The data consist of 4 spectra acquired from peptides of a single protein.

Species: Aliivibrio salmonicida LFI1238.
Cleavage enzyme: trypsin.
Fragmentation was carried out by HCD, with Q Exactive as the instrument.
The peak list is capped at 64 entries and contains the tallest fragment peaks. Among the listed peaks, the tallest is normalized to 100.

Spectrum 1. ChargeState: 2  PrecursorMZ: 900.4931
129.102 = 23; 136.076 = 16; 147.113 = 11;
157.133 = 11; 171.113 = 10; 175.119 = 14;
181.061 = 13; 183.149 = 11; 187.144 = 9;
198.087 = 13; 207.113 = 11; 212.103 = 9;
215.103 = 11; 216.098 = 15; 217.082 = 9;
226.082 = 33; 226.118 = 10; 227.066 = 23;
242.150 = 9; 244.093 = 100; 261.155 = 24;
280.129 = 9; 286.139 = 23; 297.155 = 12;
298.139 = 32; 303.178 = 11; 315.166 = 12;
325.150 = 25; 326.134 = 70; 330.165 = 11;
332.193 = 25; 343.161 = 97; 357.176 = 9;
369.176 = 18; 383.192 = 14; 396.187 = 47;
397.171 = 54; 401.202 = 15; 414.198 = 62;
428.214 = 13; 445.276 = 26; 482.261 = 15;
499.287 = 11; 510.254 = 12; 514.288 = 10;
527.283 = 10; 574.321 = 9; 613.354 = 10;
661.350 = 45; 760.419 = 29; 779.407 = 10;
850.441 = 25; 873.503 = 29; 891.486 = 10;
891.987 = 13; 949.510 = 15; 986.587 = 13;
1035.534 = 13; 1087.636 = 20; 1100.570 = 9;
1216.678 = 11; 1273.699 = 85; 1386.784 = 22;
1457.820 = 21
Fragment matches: 244.093 [b2+], 343.161 [b3+], 1273.699 [y12+], 326.134 [b3-NH3+], 414.198 [b4+], 397.171 [b4-NH3+], 396.187 [b4-H2O+], 661.350 [y6+], 226.082 [b2-H2O+], 873.503 [y8+], 760.419 [y7+], 445.276 [y4+], 325.150 [b3-H2O+], 332.193 [y3+], 261.155 [y2+], 129.102 [y1-H2O+], 286.139 [internal DVA], 227.066 [b2-NH3+], 1386.784 [y13+], 1457.820 [y14+], 1087.636 [y10+], 401.202 [internal IGET], 216.098 [a2+], 891.987 [prec-H2O++ isotope], 428.214 [internal ELAN], 986.587 [y9+], 510.254 [b5-NH3+], 315.166 [a3+], 147.113 [y1+], 330.165 [internal SEL], 1216.678 [y11+], 215.103 [internal DV], 499.287 [a5+], 171.113 [internal VA], 527.283 [b5+], 891.486 [prec-H2O++], 574.321 [y5+], 242.150 [internal AIG], 217.082 [internal SE]
Peptide call: QDVAIGETIIVSELANK
Match confidence: 0.99

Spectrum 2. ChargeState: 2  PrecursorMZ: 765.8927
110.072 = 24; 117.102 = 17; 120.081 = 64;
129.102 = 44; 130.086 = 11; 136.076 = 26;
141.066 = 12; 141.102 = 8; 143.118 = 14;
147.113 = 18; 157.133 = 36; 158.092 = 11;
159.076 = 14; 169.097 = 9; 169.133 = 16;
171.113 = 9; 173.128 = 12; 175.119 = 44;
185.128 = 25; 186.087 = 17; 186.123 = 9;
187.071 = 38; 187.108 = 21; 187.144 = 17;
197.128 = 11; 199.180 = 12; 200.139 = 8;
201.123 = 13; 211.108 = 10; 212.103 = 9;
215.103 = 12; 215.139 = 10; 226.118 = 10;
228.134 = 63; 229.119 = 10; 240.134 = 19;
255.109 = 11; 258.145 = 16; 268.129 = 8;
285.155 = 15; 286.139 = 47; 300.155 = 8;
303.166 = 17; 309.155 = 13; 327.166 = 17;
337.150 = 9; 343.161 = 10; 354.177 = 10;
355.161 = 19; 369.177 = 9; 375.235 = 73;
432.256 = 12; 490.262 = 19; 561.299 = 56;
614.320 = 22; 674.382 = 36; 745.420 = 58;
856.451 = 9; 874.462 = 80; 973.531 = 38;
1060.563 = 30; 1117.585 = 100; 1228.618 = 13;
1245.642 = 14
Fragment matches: 1117.585 [y11+], 874.462 [y8+], 375.235 [y3+], 228.134 [internal VQ], 745.420 [y7+], 561.299 [y5+], 286.139 [b3+], 175.119 [y1+], 973.531 [y9+], 187.071 [b2+], 157.133 [internal AI-CO], 674.382 [y6+], 1060.563 [y10+], 185.128 [internal AI], 614.320 [y12-H2O++], 187.108 [internal SV], 490.262 [y4+], 186.087 [internal QG], 258.145 [a3+], 285.155 [internal VQG], 159.076 [a2+], 1245.642 [y12+], 201.123 [internal SL], 1228.618 [y12-NH3+], 215.103 [internal DV], 173.128 [internal SL-CO], 158.092 [y1-NH3+], 343.161 [internal DVQ], 229.119 [internal VE], 211.108 [internal VE-H2O], 169.097 [internal SV-H2O], 856.451 [y8-H2O+], 268.129 [b3-H2O+], 200.139 [internal VQ-CO], 300.155 [internal VEA]
Peptide call: ADVQGSVEAIADSLR
Match confidence: 0.99

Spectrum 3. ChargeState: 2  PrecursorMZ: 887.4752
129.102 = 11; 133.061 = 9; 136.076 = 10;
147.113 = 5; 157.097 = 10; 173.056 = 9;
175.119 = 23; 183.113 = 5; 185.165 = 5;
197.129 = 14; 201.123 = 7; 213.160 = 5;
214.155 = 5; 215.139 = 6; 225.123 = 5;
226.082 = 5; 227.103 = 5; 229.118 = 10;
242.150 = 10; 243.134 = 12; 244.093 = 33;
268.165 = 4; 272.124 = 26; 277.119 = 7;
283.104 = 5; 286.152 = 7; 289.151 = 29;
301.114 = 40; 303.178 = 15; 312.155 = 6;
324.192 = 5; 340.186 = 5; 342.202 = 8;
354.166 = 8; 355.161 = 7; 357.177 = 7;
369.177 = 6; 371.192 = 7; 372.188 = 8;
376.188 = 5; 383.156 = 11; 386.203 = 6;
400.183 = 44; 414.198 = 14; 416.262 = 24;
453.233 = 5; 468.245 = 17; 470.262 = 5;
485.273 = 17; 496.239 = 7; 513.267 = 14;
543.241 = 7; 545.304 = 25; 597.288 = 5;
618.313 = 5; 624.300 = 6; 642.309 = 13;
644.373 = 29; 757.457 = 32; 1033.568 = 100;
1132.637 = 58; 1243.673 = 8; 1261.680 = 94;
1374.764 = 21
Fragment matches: 1033.568 [y8+], 1261.680 [y10+], 1132.637 [y9+], 400.183 [b4+], 301.114 [internal GDQ], 244.093 [internal DQ], 757.457 [y6+], 644.373 [y5+], 272.124 [b3+], 545.304 [y4+], 416.262 [y3+], 175.119 [y1+], 1374.764 [y11+], 485.273 [a5+], 303.178 [y2+], 513.267 [b5+], 414.198 [internal GDQI], 642.309 [b6+], 243.134 [internal IE], 383.156 [b4-NH3+], 129.102 [a2+], 242.150 [internal QI], 229.118 [internal EV], 157.097 [b2+], 173.056 [internal GD], 342.202 [internal IEV], 372.188 [a4+], 1243.673 [y10-H2O+], 286.152 [y2-NH3+], 496.239 [b5-NH3+], 277.119 [internal FE], 357.177 [internal DQI], 371.192 [internal QIE], 201.123 [internal EV-CO], 624.300 [b6-H2O+], 215.139 [internal IE-CO], 225.123 [internal IE-H2O], 324.192 [internal IEV-H2O], 213.160 [internal IV], 376.188 [internal EVF], 185.165 [internal IV-CO], 214.155 [internal QI-CO], 470.262 [internal QIEV]
Peptide call: VGDQIEVFEIVEIQR
Match confidence: 0.99

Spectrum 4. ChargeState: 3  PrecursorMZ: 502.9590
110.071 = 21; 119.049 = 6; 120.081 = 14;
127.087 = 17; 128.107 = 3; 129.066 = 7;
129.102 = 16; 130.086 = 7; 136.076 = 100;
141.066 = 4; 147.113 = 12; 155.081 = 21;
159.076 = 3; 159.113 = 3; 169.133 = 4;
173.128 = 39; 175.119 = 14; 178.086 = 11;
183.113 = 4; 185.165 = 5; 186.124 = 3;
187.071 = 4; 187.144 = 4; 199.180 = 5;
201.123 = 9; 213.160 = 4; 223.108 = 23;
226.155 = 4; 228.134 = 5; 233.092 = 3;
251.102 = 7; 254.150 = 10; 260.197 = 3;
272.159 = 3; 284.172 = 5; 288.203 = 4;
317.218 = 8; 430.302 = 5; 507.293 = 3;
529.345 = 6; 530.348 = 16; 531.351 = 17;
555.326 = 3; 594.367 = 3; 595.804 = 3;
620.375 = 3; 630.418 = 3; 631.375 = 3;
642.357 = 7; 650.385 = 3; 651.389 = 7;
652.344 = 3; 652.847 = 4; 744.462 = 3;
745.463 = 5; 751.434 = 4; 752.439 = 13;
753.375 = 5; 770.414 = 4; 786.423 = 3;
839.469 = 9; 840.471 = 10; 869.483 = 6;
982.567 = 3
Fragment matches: 155.081 [b2+], 110.071 [imm H], 127.087 [a2+], 129.102 [y1-H2O+], 147.113 [y1+], 254.150 [b3+], 130.086 [y1-NH3+], 642.357 [y6+], 869.483 [y8+], 284.172 [y2+], 770.414 [y7+], 226.155 [a3+], 982.567 [y9+], 272.159 [internal VAT], 507.293 [b6-H2O+], 620.375 [b7-H2O+], 555.326 [y5+]
Peptide call: GPVATVLVQSGTLHK
Match confidence: 0.99

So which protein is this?
Translation initiation factor IF-2 (infB, B6ENE2).

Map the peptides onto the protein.
QDVAIGETIIVSELANK (309-325), GPVATVLVQSGTLHK (580-594), ADVQGSVEAIADSLR (696-710), VGDQIEVFEIVEIQR (874-888).

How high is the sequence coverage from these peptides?
The peptides cover 62 of the 891 residues, i.e. 7%.